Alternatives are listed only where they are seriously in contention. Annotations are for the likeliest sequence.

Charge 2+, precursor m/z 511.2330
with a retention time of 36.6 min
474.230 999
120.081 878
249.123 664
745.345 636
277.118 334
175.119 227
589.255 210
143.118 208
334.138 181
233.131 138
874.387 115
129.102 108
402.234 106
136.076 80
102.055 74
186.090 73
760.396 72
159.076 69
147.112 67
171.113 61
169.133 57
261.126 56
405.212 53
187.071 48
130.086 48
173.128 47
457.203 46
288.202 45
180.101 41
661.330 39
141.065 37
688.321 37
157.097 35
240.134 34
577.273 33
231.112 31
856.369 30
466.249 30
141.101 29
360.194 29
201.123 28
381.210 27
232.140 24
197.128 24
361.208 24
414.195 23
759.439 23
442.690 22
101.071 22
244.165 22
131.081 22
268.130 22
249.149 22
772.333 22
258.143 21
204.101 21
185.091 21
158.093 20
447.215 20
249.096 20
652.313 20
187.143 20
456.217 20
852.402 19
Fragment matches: y1 +R = 175.12, y4 +PSD = 474.23, y5 +D = 589.26, y6 +V = 688.32, y7 +G = 745.35, y8 +E = 874.39, b2 +FE = 277.12, b3 +G = 334.14, y1-NH3 = 158.09, y4-H2O = 456.22, y4-NH3 = 457.20, y8-H2O = 856.37, a2 = 249.12, GV-CO internal = 129.10, GV internal = 157.10, EG-CO internal = 159.08, PS internal = 185.09, EG internal = 187.07, imm. E = 102.06, imm. F = 120.08
Candidate: FEGVDPSDR
Reliability: 99%
Molecular formula: C43H64N12O17
Precursor error: +0.2 ppm
Share of listed intensity explained: 72%
Bonds covered: 6 of 8
Neutral mass: 1020.451 Da
Stretches of unproven order: P6-D8

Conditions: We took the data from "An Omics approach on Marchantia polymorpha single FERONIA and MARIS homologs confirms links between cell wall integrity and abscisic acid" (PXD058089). The analysed material came from Marchantia polymorpha. Sample conditions: run type: fraction series; material: thallus with rhizoids; pooled conditions: Tak-1, Tak-2, Mpfer-1, Mpmri-1; extract: strong cation exchange fractionation; fraction: SCX fraction 5. Digestion protease: trypsin. MS instrument: Q Exactive Plus | fragmentation: HCD.